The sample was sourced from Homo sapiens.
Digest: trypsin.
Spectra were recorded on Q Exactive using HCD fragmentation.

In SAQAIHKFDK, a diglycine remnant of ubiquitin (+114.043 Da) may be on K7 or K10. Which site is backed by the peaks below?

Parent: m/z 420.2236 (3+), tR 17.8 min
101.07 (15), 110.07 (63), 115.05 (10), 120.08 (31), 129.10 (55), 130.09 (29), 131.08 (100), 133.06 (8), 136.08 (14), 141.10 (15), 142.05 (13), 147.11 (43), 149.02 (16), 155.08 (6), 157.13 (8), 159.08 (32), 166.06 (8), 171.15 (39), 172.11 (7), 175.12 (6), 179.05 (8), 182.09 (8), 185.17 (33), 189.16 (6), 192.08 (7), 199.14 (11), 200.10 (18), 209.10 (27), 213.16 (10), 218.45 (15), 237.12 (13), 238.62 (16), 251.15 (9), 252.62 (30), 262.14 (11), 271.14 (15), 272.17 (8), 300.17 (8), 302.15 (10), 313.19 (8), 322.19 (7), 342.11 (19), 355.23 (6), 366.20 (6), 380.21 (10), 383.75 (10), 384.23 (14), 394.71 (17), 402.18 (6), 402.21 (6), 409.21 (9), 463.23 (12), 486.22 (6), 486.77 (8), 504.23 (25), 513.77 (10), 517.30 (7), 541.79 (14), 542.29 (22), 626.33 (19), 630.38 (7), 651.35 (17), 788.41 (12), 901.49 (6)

The modified site is K7, giving SAQAIHK[+114.0429]FDK. What is seen for y1 at 147.11, y2 at 262.14 and y3 at 409.21 fits K7 and does not fit K10.

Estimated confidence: 0.99
Interpreted peaks:
101.07  Imm-Q
110.07  Imm-H
120.08  Imm-F
129.10  y1-18
130.09  y1-17
131.08  a2
147.11  y1
159.08  b2
262.14  y2
271.14  internal AQA
313.19  internal QAI
322.19  internal AIH
384.23  internal AQAI
394.71  y5^2+
409.21  y3
486.77  y7^2+
541.79  y8-18^2+
542.29  y8-17^2+
651.35  y4
788.41  y5
901.49  y6